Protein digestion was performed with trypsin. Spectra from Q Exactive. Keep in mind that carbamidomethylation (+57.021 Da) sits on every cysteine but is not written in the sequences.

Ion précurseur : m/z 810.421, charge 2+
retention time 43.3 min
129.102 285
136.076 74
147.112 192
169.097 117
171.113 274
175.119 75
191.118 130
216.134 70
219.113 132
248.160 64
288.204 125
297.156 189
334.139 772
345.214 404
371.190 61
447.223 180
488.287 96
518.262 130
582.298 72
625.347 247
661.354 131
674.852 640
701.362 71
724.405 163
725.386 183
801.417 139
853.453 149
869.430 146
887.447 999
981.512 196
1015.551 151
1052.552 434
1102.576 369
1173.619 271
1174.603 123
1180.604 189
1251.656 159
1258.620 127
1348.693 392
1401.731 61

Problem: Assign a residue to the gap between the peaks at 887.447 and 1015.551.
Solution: Measured gap 128.104 versus residue mass 128.095: a match to lysine (K).

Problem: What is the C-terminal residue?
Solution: It is lysine (K).

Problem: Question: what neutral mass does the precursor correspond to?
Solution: Take the m/z, subtract 1.00728, multiply what remains by 2, and you get 1618.827 Da.

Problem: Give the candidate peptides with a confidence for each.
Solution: AFDLASKPEGTGTPTK, confident

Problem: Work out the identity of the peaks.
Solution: 129.102 y(1)-18, 147.112 y(1), 191.118 a(2), 216.134 internal SK, 219.113 b(2), 248.160 y(2), 334.139 b(3), 345.214 y(3), 447.223 b(4), 518.262 b(5), 661.354 y(7), 701.362 y(14)^2, 801.417 parent-18^2, 869.430 y(9)-18, 887.447 y(9), 1015.551 y(10), 1102.576 y(11), 1173.619 y(12), 1401.731 y(14)